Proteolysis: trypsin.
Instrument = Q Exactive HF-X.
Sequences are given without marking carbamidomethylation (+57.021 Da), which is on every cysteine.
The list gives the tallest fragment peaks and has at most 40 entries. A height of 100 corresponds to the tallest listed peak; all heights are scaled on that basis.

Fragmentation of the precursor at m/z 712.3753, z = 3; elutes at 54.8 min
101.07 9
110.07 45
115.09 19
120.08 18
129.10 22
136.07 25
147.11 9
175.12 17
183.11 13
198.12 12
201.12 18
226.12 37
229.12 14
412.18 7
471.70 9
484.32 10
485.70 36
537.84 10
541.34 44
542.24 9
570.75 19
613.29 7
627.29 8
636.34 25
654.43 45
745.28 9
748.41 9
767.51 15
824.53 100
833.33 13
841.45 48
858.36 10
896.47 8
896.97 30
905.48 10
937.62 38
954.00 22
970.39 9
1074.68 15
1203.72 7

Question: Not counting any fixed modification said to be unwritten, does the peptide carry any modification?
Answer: No.

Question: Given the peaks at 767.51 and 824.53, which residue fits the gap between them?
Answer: With a residue mass of 57.02, glycine (G) matches the gap of 57.02.

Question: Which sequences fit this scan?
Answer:
* LDPQGEYEEHLGILGPVIR	99%

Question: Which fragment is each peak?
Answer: 101.07: immonium Q, 110.07: immonium H, 136.07: immonium Y, 175.12: y(1)+, 198.12: int PQ-CO, 201.12: a(2)+, 226.12: int PQ, 229.12: b(2)+, 412.18: int PQGE, 484.32: y(4)+, 537.84: y(10)++, 541.34: y(5)+, 636.34: y(17)+++, 654.43: y(6)+, 748.41: y(13)++, 767.51: y(7)+, 824.53: y(8)+, 841.45: y(15)++, 896.47: y(16)-H2O++, 896.97: y(16)-NH3++, 905.48: y(16)++, 937.62: y(9)+, 954.00: y(17)++, 1074.68: y(10)+, 1203.72: y(11)+